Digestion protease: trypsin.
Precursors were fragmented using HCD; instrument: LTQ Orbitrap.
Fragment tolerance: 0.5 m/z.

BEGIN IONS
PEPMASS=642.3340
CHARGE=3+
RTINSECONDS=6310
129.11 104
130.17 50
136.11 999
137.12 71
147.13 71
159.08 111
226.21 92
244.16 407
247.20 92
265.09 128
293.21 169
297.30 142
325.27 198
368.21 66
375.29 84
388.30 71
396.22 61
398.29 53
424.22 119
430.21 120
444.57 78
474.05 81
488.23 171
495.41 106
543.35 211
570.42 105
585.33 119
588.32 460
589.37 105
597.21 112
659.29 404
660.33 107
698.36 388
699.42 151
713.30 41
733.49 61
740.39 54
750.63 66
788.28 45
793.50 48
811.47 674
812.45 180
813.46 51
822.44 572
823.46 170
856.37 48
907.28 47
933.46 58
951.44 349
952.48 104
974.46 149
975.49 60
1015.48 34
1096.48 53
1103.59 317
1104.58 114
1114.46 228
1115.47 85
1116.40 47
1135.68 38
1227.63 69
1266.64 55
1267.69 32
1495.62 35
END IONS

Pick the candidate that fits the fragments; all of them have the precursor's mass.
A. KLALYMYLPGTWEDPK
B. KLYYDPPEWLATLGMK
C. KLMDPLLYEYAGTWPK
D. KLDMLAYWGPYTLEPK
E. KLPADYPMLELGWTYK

C. Match counts for b and y ions: 6 for A, 3 for B, 18 for C, 7 for D and 4 for E.

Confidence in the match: secure
Identified fragments:
mz,ion
129.11,y1-H2O+
136.11,Imm-Y
147.13,y1+
159.08,Imm-W
226.21,y2-H2O+
244.16,y2+
293.21,b5++
430.21,y3+
488.23,b4+
543.35,b9-H2O++
585.33,b5+
588.32,y5+
589.37,y5+ 13C
659.29,y6+
660.33,y6+ 13C
698.36,b6+
699.42,b6+ 13C
793.50,b7-H2O+
811.47,b7+
812.45,b7+ 13C
822.44,y7+
823.46,y7+ 13C
933.46,y8-H2O+
951.44,y8+
952.48,y8+ 13C
974.46,b8+
975.49,b8+ 13C
1096.48,y9-H2O+
1103.59,b9+
1104.58,b9+ 13C
1114.46,y9+
1115.47,y9+ 13C
1227.63,y10+
1266.64,b10+
1267.69,b10+ 13C
1495.62,b13+